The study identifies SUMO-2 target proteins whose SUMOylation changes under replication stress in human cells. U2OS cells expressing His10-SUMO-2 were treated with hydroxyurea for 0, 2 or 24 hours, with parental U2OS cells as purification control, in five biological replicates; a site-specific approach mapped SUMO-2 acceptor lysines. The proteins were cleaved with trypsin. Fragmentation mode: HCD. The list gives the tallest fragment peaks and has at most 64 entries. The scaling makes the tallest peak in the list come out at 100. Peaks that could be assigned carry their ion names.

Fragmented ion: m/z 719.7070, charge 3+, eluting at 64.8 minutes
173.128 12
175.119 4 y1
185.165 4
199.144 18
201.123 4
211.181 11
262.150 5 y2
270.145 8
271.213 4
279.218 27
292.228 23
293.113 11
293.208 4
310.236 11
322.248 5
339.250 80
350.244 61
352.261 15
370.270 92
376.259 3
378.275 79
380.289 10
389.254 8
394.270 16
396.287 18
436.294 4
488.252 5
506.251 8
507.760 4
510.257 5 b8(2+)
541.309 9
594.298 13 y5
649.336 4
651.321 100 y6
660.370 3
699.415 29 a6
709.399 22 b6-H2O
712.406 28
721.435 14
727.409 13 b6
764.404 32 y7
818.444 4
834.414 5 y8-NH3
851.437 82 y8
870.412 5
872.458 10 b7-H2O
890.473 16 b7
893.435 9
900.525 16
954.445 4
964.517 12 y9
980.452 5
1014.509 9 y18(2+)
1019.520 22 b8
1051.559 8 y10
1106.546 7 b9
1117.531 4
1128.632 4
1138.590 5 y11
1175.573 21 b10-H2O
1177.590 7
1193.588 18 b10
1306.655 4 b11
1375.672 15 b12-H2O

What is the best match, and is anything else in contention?
EQLRSIYESSLSIGNFASR
Match probability: 0.99

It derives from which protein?
BEN domain-containing protein 3 (BEND3, Q5T5X7), residues 558 to 576.